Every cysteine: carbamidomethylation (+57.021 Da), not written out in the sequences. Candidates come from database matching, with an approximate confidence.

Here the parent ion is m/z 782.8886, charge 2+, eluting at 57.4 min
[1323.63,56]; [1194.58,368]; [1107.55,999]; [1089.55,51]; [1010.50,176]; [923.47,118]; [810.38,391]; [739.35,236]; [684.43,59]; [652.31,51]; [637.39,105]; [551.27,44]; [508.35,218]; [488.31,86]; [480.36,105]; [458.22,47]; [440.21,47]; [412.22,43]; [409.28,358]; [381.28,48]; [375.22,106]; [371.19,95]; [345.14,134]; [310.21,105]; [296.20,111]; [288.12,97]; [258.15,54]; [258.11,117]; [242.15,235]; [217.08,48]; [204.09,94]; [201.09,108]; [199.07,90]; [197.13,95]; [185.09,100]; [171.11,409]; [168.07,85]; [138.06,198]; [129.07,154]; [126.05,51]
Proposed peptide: LGAESPSIASTSSTEK
Estimated confidence: 99%
Next best: none
Mods: none; Monoisotopic mass: 1563.7628 Da; Backbone bonds with an ion: 10 of 15; Source protein: Plakophilin-4 (Pkp4, Q68FH0); Organism: Mus musculus; Precursor neutral mass: 1563.763 Da
Peak identities:
y5: 551.27
y6: 652.31
y7: 739.35
y8: 810.38
y9: 923.47
y10: 1010.50
y11: 1107.55
y12: 1194.58
y13: 1323.63
b2: 171.11
b3: 242.15
b4: 371.19
b5: 458.22
y2-H2O: 258.15
y11-H2O: 1089.55
b5-H2O: 440.21
int GA: 129.07
int SP: 185.09
int ES-H2O: 199.07
int AE: 201.09
int ES: 217.08
int GAE: 258.11
int AES: 288.12
int GAES: 345.14

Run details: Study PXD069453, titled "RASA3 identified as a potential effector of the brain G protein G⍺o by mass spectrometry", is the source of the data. Sample source (organism): Mus musculus. Sample conditions: material: whole brain lysate immunoprecipitate; treatment: control IgG IP; extract: gel plug in-gel tryptic digest. The protease here was trypsin. The instrument in this experiment was Q Exactive Plus; ions were fragmented by HCD.